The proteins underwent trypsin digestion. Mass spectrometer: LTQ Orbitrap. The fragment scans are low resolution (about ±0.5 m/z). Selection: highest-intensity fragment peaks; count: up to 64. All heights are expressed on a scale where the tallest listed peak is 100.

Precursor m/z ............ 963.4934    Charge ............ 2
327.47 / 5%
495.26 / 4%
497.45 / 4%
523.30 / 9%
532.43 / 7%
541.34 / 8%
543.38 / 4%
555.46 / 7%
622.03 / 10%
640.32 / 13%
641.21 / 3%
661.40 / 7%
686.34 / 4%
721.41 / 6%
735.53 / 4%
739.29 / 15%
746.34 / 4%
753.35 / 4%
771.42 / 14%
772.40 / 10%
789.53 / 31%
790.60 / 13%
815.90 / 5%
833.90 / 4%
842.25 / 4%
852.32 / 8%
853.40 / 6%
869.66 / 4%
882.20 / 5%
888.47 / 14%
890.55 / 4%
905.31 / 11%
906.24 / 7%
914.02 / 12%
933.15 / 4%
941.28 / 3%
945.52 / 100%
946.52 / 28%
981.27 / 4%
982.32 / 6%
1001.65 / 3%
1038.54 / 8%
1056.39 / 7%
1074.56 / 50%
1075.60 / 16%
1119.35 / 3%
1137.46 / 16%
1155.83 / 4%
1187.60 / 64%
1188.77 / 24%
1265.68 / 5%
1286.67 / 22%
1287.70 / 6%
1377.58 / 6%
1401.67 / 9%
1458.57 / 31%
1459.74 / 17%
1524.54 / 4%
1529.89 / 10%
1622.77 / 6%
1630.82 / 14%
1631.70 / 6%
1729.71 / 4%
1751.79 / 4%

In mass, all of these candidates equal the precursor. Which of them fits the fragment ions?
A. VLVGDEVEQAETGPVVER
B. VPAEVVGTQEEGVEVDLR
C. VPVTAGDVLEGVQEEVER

C, sequence VPVTAGDVLEGVQEEVER.

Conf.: 0.99
Interpreted peaks: a6 (497.45), y4 (532.43), b7 (640.32), b7 13C (641.21), y5 (661.40), b8-H2O (721.41), b8 (739.29), y6-H2O (771.42), y6 (789.53), y6 13C (790.60), y15 2+ (815.90), y7 (888.47), y17 2+ (914.02), y8 (945.52), y8 13C (946.52), b11 (1038.54), y9 (1074.56), y9 13C (1075.60), y10 (1187.60), y10 13C (1188.77), b13 (1265.68), y11 (1286.67), y11 13C (1287.70), y12 (1401.67), y13 (1458.57), y13 13C (1459.74), y14 (1529.89), b16 (1622.77), y15 (1630.82), y15 13C (1631.70), b17 (1751.79)